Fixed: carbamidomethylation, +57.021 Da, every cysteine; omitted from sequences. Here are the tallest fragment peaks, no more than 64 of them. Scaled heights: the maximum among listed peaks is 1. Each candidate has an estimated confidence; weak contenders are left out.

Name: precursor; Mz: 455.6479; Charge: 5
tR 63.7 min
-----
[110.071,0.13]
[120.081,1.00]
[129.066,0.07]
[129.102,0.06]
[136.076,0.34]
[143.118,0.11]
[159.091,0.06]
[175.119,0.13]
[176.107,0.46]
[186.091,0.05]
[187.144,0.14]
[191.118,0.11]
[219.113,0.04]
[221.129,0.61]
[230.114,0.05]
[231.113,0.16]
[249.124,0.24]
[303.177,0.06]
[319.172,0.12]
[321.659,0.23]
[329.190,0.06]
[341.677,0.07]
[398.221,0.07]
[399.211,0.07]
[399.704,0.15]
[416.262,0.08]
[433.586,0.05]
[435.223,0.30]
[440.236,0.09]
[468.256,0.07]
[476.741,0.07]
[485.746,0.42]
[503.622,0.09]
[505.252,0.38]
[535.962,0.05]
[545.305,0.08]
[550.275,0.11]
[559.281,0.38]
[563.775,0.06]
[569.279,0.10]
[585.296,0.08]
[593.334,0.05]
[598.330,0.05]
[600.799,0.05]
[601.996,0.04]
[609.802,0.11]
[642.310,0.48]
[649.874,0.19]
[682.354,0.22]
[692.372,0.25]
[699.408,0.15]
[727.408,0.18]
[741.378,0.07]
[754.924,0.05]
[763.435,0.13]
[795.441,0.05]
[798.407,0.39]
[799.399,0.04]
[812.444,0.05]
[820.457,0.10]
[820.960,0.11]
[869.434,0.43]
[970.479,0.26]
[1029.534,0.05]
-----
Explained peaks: 175.12 y1; 303.18 y2; 440.24 y3; 569.28 y4; 682.35 y5; 795.44 y6; 398.22 y6²⁺; 593.33 y9²⁺; 649.87 y10²⁺; 433.59 y10³⁺; 699.41 y11²⁺; 763.44 y12²⁺; 820.46 y13²⁺; 129.07 b2; 754.92 y12-NH3²⁺; 230.11 a3; 110.07 imm. H; 136.08 imm. Y; 820.96 y13²⁺ M+1
Best candidate: GAETIYNQVIRPHLLEHQR (0.99)
Molecular formula: C100H160N32O29; Theoretical neutral mass: 2273.2029 Da; Error: +0.1 ppm; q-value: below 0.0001; Species: Toxoplasma gondii; Measured neutral mass: 2273.203 Da
Probable second peptide in the scan: FTFTAGVHWSGR, charge 3, m/z 455.90; its peaks: 249.12 b2; 319.17 y3; 505.25 y4; 642.31 y5; 741.38 y6; 869.43 y8; 970.48 y9

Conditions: Origin (species): Toxoplasma gondii ME49. Sample details: strain: ME49; extract: in-gel tryptic digest. Proteolysis: trypsin. Run on Orbitrap Eclipse.